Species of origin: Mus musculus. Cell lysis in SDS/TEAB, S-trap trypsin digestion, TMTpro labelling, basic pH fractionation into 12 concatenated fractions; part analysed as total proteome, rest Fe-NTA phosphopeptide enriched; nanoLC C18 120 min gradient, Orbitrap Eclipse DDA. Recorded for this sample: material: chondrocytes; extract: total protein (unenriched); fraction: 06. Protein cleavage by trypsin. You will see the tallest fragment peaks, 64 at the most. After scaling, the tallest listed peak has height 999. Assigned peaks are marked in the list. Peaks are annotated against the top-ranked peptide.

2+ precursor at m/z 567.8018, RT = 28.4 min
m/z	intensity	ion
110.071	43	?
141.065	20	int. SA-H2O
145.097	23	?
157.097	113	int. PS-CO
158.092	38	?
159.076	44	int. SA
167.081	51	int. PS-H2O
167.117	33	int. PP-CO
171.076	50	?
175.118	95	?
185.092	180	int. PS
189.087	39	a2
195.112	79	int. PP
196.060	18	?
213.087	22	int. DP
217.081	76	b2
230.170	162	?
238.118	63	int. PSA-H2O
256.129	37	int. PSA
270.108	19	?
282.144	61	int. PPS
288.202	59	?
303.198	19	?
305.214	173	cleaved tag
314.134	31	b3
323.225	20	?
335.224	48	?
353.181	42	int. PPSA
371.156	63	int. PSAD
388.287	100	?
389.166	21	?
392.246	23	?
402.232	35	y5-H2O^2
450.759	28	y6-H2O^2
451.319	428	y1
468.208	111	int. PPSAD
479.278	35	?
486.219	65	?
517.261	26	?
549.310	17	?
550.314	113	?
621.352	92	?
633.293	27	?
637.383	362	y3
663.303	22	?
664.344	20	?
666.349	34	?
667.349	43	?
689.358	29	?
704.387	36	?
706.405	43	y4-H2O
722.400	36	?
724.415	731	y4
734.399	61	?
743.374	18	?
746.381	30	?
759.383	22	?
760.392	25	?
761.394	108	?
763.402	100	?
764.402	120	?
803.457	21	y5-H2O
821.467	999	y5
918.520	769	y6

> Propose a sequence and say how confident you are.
{"TDPPSADK[+304.2071]": "fairly high"}

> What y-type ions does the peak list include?
y1, y3, y4, y5 and y6.